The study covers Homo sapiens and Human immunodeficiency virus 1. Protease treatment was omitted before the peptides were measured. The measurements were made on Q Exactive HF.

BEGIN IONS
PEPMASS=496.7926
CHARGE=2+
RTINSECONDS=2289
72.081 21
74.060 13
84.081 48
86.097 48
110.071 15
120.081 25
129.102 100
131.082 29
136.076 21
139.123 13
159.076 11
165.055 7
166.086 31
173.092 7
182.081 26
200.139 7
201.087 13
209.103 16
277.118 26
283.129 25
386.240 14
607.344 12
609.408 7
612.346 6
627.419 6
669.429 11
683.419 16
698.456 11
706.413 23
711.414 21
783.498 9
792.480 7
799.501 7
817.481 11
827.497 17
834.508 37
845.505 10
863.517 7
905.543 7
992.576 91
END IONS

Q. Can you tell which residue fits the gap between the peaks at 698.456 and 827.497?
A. Here the gap is 129.041, a match for glutamate (E) with its residue mass of 129.043.

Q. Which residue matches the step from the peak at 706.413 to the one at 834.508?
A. gap=128.095; residue=lysine (K); residue mass=128.095

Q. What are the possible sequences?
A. {"SAKVKIAEF": 0.99}

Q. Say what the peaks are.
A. precursor = 992.576 | L/I immonium = 86.097 | K-NH3 immonium = 84.081 | y7 = 834.508 | y1 = 166.086 | a2 = 131.082 | y2-H2O = 277.118 | F immonium = 120.081 | y6 = 706.413 | V immonium = 72.081 | b8 = 827.497 | b4 = 386.240 | AE internal = 201.087 | y5 = 607.344 | b2 = 159.076 | y7-NH3 = 817.481 | b7 = 698.456 | a8 = 799.501 | AE-CO internal = 173.092 | AK internal = 200.139 | b6-H2O = 609.408 | y8 = 905.543 | b6 = 627.419

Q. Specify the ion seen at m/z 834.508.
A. m/z 834.508: y7, the last 7 residues (KVKIAEF), charge 1+.

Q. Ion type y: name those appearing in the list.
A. y1, y5, y6, y7 and y8.

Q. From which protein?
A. Gamma-tubulin complex component 2 (TUBGCP2, Q9BSJ2, Homo sapiens), residues 48 to 56.

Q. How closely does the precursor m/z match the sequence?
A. Referenced to the computed m/z of 496.7924, the error is +0.4 ppm.